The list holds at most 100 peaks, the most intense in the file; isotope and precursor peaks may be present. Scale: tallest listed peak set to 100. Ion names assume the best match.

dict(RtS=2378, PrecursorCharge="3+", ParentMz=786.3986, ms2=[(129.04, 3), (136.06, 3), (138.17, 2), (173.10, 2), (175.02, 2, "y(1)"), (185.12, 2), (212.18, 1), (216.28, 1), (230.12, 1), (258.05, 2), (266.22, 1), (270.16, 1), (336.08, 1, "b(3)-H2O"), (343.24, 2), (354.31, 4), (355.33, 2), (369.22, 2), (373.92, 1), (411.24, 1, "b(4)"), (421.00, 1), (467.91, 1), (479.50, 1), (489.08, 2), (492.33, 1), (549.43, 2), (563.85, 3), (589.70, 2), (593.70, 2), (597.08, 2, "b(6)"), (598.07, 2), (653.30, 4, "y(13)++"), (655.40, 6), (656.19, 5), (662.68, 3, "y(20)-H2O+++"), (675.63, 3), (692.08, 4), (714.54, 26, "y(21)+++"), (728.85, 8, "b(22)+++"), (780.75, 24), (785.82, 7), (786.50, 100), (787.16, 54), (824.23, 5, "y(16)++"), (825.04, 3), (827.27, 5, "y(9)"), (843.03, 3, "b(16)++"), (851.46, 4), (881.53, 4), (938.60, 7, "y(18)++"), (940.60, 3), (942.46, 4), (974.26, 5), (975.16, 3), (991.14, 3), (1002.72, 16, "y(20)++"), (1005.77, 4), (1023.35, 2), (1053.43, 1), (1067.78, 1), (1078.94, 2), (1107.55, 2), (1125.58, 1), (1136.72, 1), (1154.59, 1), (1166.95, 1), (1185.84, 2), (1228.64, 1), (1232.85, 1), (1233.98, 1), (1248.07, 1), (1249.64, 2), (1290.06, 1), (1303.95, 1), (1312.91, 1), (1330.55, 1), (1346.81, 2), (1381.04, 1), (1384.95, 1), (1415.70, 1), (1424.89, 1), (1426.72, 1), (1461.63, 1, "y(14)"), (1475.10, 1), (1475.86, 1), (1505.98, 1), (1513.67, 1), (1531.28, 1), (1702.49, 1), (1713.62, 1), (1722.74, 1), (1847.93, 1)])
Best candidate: TDHGADIVSRPPHFPGGPSLGSR (confidence 0.99)
Calculated monoisotopic mass: 2356.1672 Da
Explained intensity: 21%
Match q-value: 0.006
Source protein: Microtubule-associated protein (Map4, A0A0G2JG35)

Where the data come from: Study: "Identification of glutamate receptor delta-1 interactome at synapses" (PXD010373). Origin (species): Mus musculus. Sample conditions: strain: Swiss; material: brain synaptic membrane fraction; time: postnatal day 15; extract: immunoprecipitation, on-bead tryptic digest. Proteolysis was carried out with trypsin. The instrument was Orbitrap Fusion Lumos, and the fragmentation method was HCD. Fragment m/z values are accurate only to about 0.5.